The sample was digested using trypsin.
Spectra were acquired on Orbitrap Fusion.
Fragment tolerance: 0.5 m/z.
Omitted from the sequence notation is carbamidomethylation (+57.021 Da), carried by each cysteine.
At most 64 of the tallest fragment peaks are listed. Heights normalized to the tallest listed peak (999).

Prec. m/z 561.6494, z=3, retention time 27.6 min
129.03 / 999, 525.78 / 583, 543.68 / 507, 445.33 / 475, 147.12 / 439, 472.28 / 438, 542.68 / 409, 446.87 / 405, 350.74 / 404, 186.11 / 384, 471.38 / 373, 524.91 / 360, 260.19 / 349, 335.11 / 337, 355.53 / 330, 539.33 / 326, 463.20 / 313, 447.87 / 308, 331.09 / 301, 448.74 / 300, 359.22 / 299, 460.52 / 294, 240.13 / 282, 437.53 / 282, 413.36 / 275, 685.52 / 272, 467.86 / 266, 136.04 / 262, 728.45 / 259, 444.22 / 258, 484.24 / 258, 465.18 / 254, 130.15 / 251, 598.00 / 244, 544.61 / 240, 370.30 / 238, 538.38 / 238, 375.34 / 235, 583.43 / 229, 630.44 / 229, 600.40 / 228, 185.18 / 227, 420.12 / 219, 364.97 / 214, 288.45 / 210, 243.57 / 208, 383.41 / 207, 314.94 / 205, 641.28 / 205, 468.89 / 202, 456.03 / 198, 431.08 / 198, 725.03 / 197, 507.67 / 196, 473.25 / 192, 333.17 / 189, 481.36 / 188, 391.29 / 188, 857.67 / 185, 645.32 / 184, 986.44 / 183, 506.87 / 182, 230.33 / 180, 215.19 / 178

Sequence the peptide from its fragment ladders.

The precursor ion (m/z 561.6494, charge 3+) has a neutral mass of 1681.926 Da.

y series | from C-terminus | start H2O + H+ (19.018):
y1 147.12: +128.10 = K/Q
y2 260.19: +113.07 = L/I
y3 359.22: +99.03 = V
y4 472.28: +113.06 = L/I
y5 600.40: +128.12 = K/Q
y6 728.45: +128.05 = K/Q
y8 986.44: +257.99 = tentatively E + E
Delta mass, final y ion to intact peptide (MH+): 696.49 = a stretch of undetermined residues

b ions in order from the N-terminus, measured from a proton (1.007):
b? 370.30: +369.29 = a stretch of undetermined residues
b? 471.38: +101.08 = T

Across the two ladders, b 471.38 to the complement of y 986.44: 226.12 = tentatively E + P, or L/I + L/I, order unknown

So far the sequence reads (369.29 Da)T(226.12 Da)(257.99 Da)(K/Q)(K/Q)LVL(K/Q), with masses in place of the unread parts. Mass does not tell L from I, so L stands for either.

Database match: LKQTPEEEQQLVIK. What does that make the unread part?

369.29: LKQ, 369.238 by calculation
226.12: PE, 226.095 by calculation
257.99: EE, 258.085 by calculation
Its calculated mass is 1681.925 Da, and the precursor gives 1681.926.

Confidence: 99%
Peak labels: 129.03 y1-H2O+; 147.12 y1+; 186.11 b3++; 260.19 y2+; 359.22 y3+; 364.97 y6++; 370.30 b3+; 471.38 b4+; 472.28 y4+; 542.68 b9++; 600.40 y5+; 728.45 y6+; 986.44 y8+